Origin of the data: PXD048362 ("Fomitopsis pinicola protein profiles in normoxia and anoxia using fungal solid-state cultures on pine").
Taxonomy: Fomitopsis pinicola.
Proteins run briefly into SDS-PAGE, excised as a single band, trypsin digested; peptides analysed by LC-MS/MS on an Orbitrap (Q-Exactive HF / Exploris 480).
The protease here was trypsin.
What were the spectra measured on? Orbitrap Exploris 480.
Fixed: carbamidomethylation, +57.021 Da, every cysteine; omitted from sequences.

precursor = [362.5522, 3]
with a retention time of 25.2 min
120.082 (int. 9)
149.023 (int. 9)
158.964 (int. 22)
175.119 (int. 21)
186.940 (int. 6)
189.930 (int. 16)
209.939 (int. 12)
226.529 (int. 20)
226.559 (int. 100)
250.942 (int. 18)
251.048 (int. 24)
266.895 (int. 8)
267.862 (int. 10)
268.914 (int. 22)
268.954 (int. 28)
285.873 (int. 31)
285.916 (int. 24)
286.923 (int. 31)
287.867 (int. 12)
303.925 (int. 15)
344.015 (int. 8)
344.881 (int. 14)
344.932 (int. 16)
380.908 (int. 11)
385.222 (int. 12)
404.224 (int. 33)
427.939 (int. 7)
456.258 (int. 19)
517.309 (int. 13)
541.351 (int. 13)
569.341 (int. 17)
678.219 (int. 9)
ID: IRDAILSAAR
Confidence in the match: 0.99
Modified residues: none
Calculated mass: 1084.6353 Da
Bonds covered: 5 of 9
Observed mass: 1084.635 Da
Residues whose order the peaks leave open: I1-D3, S7-A9
Identified fragments:
ion	m/z
y4	404.224
y1	175.119
b4	456.258
b5	569.341
y5	517.309
b3	385.222